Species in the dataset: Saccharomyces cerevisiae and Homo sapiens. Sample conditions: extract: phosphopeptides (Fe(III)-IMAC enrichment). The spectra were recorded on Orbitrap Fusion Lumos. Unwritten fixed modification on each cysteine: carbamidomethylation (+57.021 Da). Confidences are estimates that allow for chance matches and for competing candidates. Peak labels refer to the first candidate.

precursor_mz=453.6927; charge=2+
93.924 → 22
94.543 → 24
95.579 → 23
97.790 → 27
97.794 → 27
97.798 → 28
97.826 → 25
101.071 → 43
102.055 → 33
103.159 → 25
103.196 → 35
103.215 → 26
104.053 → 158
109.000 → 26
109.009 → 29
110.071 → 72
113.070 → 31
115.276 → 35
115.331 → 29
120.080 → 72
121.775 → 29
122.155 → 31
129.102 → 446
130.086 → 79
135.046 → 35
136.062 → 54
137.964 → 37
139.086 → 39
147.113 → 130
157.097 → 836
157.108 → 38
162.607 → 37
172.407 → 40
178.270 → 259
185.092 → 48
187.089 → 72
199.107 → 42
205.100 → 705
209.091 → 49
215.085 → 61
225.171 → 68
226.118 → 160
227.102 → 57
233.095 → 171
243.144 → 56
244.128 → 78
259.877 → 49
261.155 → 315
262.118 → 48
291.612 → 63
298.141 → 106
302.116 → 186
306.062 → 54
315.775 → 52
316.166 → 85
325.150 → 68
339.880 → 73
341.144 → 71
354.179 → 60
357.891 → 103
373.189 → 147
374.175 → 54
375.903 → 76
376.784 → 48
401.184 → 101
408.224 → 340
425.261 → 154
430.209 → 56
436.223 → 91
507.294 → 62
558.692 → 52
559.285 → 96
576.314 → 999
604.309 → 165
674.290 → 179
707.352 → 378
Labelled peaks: y(5)-H3PO4 576.314; a(2) 205.100; y(1)-H2O 129.102; y(6)-H3PO4 707.352; y(3) 408.224; y(2) 261.155; b(3)-H3PO4 302.116; y(5) 674.290; b(2) 233.095; M immonium 104.053; y(1) 147.113; b(4)-H3PO4 401.184; y(1)-NH3 130.086; y(2)-NH3 244.128; F immonium 120.080; y(4) 507.294; b(2)-H2O 215.085; y(6)-H3PO4++ 354.179; y(2)-H2O 243.144; int(FN) 262.118
Rank 1: TMS(ph)VFNK
Reliability: 99%
Modifications: phosphorylation on S3 | Calculated monoisotopic mass: 905.3718 Da | Share of listed intensity explained: 53% | Observed mass: 905.371 Da